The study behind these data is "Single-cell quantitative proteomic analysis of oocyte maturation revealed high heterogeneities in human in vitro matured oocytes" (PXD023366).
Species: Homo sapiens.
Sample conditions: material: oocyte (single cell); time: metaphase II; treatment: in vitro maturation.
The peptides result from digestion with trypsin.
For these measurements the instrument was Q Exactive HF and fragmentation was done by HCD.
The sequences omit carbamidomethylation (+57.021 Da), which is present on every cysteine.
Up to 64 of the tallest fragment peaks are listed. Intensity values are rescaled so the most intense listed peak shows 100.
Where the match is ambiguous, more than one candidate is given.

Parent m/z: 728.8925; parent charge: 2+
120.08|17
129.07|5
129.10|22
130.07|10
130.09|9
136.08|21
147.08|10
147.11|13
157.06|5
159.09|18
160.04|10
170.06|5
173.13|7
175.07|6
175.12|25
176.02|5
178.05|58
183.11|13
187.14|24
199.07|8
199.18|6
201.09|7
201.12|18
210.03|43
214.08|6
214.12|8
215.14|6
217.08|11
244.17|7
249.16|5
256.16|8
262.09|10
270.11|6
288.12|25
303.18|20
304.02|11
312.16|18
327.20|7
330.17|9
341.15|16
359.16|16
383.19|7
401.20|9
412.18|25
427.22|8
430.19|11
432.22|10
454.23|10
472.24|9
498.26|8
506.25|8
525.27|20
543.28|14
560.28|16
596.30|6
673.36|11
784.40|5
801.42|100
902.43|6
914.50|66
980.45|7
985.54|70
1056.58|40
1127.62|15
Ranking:
1. LSEAAALAGLQEQR: very high, 99%
Modifications: none
Elemental formula: C61H105N19O22
Calculated monoisotopic mass: 1455.7682 Da
Backbone bonds with an ion: 11 of 13
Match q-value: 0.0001
Peak labels: 801.42 y7, 985.54 y9, 914.50 y8, 1056.58 y10, 175.12 y1, 288.12 internal SEA, 525.27 b6-18, 303.18 y2, 201.12 b2, 312.16 b3-18, 560.28 y4, 359.16 internal SEAA, 1127.62 y11, 543.28 b6, 183.11 b2-18, 673.36 y5, 217.08 internal SE, 454.23 b5-18, 432.22 y3, 330.17 b3, 401.20 b4, 472.24 b5, 256.16 internal AAL, 199.07 internal SE-18, 214.12 internal AAA, 173.13 a2, 201.09 internal EA, 327.20 internal AAAL, 383.19 b4-18, 270.11 internal SEA-18, 129.07 internal AG, 784.40 y7-17